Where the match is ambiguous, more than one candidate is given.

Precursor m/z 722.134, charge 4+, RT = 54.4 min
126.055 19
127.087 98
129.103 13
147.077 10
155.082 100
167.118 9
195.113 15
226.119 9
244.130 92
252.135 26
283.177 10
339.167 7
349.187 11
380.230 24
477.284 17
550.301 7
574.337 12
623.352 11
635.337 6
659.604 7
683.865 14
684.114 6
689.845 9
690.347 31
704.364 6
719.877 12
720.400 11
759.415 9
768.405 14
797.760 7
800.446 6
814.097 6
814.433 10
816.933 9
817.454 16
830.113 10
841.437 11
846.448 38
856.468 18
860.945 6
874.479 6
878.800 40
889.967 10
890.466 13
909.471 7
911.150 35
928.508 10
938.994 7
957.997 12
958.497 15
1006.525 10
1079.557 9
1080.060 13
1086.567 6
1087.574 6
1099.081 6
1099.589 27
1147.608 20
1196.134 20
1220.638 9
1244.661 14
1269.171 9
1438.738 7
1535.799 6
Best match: GPPPPGQPKNGGQ[Deamidated]PPPGQPKGPPPPPGQPK - 0.35; alternatively GPPPPGQPKN[Deamidated]GGQPPPGQPKGPPPPPGQPK - 0.30; alternatively GPPPPGQPKNGGQPPPGQ[Deamidated]PKGPPPPPGQPK - 0.20; alternatively anything else - 0.15
Same sequence; the site is what is uncertain.
Labelled peaks under the best match: 623.352 (y6); 720.400 (y7); 817.454 (y8); 958.497 (y20^2); 1220.638 (y25^2); 814.097 (y25^3); 1269.171 (y26^2); 846.448 (y26^3); 878.800 (y27^3); 911.150 (y28^3); 155.082 (b2); 252.135 (b3); 349.187 (b4); 856.468 (b9); 957.997 (b20^2); 129.103 (y1-H2O); 127.087 (a2); 167.118 (int PP-CO); 195.113 (int PP); 226.119 (int QP); 283.177 (int PKG); 380.230 (int PKGP); 477.284 (int PKGPP); 574.337 (int PKGPPP); 814.433 (y25^3 iso1)

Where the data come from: The sample was sourced from Homo sapiens. Conditions of this sample: material: stimulated saliva; extract: LysC and trypsin digest; method: nano-LC C18 reversed phase, Q Exactive HF, top12 DDA HCD. Peptides were fragmented with HCD.